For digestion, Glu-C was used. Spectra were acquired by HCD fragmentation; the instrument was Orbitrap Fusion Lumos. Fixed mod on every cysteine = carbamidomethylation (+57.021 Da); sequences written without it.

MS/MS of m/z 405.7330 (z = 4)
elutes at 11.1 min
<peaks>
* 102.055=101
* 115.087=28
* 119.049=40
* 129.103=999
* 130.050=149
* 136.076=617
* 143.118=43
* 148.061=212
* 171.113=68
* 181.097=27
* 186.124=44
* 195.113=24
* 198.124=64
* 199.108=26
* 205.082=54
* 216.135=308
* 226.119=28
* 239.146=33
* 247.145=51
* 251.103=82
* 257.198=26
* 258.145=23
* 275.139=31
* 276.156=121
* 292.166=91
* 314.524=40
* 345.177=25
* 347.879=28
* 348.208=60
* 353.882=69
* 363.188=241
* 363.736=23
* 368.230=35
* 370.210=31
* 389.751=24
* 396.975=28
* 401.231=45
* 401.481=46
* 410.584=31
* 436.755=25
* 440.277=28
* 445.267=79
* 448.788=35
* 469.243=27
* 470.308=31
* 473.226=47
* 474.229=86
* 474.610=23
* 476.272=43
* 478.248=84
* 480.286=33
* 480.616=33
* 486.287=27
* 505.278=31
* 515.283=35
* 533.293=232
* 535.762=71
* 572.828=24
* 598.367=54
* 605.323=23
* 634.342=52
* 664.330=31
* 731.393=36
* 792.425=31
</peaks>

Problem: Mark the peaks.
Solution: [(148.061, "y1 +E"), (276.156, "y2 +K"), (363.188, "y3 +S"), (476.272, "y4 +L"), (533.293, "y5 +G"), (634.342, "y6 +T"), (731.393, "y7 +P"), (486.287, "y13+++"), (292.166, "b2 +YK"), (505.278, "b4 +NV"), (445.267, "b7++ +KKQ"), (572.828, "b10++ +PTG"), (130.050, "y1-H2O"), (258.145, "y2-H2O"), (345.177, "y3-H2O"), (515.283, "y5-H2O"), (275.139, "b2-NH3"), (436.755, "b7-NH3++"), (401.231, "prec-H2O++++"), (401.481, "prec-NH3++++"), (143.118, "GL-CO internal"), (171.113, "GL internal"), (181.097, "PT-H2O internal"), (198.124, "QP-CO internal"), (199.108, "PT internal"), (216.135, "SK internal"), (226.119, "QP internal"), (257.198, "KK internal"), (470.308, "KNVK internal"), (102.055, "immonium E"), (136.076, "immonium Y")]

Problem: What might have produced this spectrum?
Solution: YKNVKKQPTGLSKE
Reliability: near certain, 99%